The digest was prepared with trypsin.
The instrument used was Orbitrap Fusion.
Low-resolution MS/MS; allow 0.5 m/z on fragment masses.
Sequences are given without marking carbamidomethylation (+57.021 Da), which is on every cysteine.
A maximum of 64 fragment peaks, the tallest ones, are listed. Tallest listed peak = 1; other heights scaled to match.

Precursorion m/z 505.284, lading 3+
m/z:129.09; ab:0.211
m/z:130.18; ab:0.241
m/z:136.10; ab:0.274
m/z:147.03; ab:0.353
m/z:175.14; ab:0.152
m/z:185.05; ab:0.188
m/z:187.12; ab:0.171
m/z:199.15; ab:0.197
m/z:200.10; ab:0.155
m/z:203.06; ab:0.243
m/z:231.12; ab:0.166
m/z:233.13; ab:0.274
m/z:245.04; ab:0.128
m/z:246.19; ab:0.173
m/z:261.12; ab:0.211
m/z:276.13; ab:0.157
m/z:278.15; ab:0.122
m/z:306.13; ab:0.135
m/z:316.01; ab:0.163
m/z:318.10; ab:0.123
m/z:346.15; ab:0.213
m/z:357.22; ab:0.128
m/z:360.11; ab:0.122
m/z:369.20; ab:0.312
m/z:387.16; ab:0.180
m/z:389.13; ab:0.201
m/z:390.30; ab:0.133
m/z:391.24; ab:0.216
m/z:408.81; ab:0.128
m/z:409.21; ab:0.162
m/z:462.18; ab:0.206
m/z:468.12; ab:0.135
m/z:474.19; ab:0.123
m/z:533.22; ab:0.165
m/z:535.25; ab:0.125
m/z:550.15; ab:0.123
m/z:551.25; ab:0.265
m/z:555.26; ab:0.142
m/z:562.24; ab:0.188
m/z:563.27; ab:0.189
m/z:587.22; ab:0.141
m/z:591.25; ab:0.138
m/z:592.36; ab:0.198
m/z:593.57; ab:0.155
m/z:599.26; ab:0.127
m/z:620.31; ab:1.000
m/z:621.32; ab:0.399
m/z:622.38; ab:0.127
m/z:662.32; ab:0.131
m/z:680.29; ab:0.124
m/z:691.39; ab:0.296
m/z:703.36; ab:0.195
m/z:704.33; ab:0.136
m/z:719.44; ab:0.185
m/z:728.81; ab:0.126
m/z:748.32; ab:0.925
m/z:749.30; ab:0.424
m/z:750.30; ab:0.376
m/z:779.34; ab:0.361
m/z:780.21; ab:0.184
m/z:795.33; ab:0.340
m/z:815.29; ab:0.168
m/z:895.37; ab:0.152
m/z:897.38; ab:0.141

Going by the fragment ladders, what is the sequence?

For precursor m/z 505.284 and charge 3+: neutral mass 1512.830 Da.

From a start of water plus a proton (19.018), the y ions read from the C-terminal end:
y1 147.03: +128.01 = K/Q
y2 246.19: +99.16 = V
y3 409.21: +163.02 = Y
y5 551.25: +142.04 = a mass that would fit A + A
y6 680.29: +129.04 = E
y7 795.33: +115.04 = D
End of the y ladder to MH+: 718.51 = an unresolved gap

b ladder from the N-terminus, baseline proton = 1.007:
b 369.20: +368.19 = an unresolved gap
b 563.27: +194.07 = maybe G + H, or P + P; order not shown
b 620.31: +57.04 = G
b 719.44: +99.13 = V

Combined: [368.19 Da][194.07 Da]GVDE[142.04 Da]YV(K/Q). These steps give only the mass of each gap.

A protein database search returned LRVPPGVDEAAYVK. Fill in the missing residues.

LRV weighs 368.254, for the gap of 368.19.
PP weighs 194.106, for the gap of 194.07.
AA weighs 142.074, for the gap of 142.04.
Whole peptide: calculated 1512.830 Da, measured 1512.830.

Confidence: almost certain, 99%
Annotation:
ion	m/z
imm Y	136.10
y1	147.03
b3^2	185.05
y2	246.19
y5^2	276.13
b7^2	360.11
b3	369.20
b8-H2O^2	408.81
y3	409.21
y4-H2O	462.18
y5-H2O	533.22
y5	551.25
b5	563.27
a6	592.36
b6	620.31
b6 iso1	621.32
y6-H2O	662.32
y6	680.29
b7	719.44
y7	795.33